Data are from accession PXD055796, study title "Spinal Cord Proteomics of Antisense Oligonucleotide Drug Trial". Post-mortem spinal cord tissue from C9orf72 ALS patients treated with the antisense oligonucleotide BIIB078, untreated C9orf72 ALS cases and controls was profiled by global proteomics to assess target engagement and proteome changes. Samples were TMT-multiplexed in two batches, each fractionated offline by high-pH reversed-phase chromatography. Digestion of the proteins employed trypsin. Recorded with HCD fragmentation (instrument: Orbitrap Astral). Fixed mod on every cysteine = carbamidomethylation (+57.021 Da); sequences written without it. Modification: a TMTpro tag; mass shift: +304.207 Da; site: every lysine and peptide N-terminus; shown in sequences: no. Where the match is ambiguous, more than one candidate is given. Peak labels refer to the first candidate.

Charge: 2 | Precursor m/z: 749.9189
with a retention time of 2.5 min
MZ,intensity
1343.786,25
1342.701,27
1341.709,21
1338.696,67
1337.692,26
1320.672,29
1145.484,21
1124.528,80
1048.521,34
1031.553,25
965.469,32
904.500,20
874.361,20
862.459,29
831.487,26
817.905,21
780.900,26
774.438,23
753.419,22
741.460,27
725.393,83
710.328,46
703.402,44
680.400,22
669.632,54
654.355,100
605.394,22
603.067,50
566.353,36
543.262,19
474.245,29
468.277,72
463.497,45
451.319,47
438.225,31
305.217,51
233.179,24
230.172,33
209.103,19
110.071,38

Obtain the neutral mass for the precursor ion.
Neutral mass = 2 × (m/z − 1.00728) = 1497.823 Da.

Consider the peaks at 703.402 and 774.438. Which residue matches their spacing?
The gap is 71.036, which matches alanine (A), residue mass 71.037.

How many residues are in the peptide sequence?
7 residues in total.

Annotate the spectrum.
{"654.355": "b2", "725.393": "b3", "468.277": "b1", "451.319": "y1", "703.402": "y3", "110.071": "imm. H", "566.353": "y2", "1048.521": "b6", "1031.553": "y6", "774.438": "y4"}

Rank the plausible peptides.
YWAAHDK
Estimated probability: 99%

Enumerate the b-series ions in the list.
b1, b2, b3 and b6.

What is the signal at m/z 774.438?
mz=774.438; ion=y4; description=the last 4 residues (AHDK), charge 1+